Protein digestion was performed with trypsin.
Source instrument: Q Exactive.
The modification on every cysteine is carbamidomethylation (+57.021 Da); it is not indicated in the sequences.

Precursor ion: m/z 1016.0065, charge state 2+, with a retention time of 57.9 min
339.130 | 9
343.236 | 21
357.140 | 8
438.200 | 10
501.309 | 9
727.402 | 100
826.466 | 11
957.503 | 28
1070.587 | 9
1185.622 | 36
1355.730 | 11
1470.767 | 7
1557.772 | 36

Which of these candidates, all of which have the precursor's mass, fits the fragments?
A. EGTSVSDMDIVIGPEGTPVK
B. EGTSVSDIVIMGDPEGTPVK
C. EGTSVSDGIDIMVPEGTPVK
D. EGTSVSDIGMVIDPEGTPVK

C fits best. Matched b and y fragment ions: 6 for A, 6 for B, 10 for C and 7 for D.

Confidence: 0.99
Marked peaks: y7 at 727.402, y11 at 1185.622, y15 at 1557.772, y9 at 957.503, y3 at 343.236, y8 at 826.466, y13 at 1355.730, y10 at 1070.587, y5 at 501.309, b4-H2O at 357.140, y14 at 1470.767